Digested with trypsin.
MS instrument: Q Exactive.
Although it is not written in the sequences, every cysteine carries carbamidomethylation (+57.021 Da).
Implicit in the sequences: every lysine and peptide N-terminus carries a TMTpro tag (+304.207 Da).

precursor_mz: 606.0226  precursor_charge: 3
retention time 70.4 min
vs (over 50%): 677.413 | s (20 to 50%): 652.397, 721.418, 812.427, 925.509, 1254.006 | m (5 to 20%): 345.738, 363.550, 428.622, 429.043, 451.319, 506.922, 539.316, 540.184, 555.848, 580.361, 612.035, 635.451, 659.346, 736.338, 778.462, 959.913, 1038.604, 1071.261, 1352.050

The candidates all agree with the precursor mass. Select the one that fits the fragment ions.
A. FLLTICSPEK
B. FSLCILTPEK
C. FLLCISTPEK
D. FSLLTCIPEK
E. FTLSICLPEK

Option B.

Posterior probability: 99%
Ion assignments: y3 at 677.413, b4 at 812.427, b5 at 925.509, b3 at 652.397, y1 at 451.319, y4 at 778.462, b6 at 1038.604, y2 at 580.361, b2 at 539.316